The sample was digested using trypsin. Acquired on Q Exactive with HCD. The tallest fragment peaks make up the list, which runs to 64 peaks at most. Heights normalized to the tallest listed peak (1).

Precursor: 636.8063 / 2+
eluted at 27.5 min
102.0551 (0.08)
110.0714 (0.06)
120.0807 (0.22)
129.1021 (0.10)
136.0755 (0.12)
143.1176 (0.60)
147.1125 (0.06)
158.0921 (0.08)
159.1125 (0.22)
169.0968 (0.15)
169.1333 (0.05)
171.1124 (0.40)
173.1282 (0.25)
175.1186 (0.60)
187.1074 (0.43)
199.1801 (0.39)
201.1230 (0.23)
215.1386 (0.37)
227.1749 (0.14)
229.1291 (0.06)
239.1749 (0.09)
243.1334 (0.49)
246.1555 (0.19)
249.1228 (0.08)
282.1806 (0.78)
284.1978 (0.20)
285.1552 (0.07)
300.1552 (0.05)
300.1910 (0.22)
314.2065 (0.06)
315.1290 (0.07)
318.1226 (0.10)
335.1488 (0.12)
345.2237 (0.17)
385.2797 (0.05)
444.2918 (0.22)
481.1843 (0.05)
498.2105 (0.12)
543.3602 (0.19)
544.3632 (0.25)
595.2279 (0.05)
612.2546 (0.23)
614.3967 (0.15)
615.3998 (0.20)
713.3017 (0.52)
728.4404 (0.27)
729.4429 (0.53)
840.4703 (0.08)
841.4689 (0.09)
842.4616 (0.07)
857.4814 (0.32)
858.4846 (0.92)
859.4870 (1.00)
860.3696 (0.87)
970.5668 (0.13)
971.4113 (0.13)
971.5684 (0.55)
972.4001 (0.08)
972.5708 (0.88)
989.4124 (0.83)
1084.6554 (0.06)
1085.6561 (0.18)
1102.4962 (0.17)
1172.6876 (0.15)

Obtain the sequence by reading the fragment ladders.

Since the precursor at m/z 636.8063 has charge 2+, its neutral mass is 1271.598 Da.

The y series goes from the C-terminus, and its starting value is water plus a proton (19.018):
y1 175.1186: +156.1008 = R
y2 335.1488: +160.0302 = C(+57.02)
y3 498.2105: +163.0617 = Y
y4 612.2546: +114.0441 = N
y5 713.3017: +101.0471 = T
y6 860.3696: +147.0679 = F
y7 989.4124: +129.0428 = E
y8 1102.4962: +113.0838 = L/I
From the last y ion to the intact peptide (MH+): 170.11 = perhaps A + V, or G + L/I (order unknown)

b ladder (N-terminus first), start = proton (1.007):
b2 171.1124: +170.1051 = perhaps A + V, or G + L/I (order unknown)
b3 284.1978: +113.0854 = L/I

From these steps alone: [gap 170.1051]LEFTNYC[Carbamidomethyl]R. L is written for L/I.

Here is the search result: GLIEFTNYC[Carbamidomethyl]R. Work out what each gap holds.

Gap 170.1051 -> GL (170.106)
Calculated mass 1271.597 Da; observed 1271.598 Da.

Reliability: high, 99%
Ions assigned:
860.3696 → y6
989.4124 → y7
143.1176 → a2
175.1186 → y1
713.3017 → y5
171.1124 → b2
612.2546 → y4
120.0807 → Imm-F
284.1978 → b3
1102.4962 → y8
136.0755 → Imm-Y
335.1488 → y2
498.2105 → y3
318.1226 → y2-NH3
158.0921 → y1-NH3
102.0551 → Imm-E
595.2279 → y4-NH3
481.1843 → y3-NH3
Another precursor seems to contribute: VSIIENAVVVAR [z=2] - b2 187.1074, y2 246.1555, b3 300.1910, y3 345.2237, y4 444.2918, y5 543.3602, y6 614.3967, y7 728.4404, y8 857.4814, y9 970.5668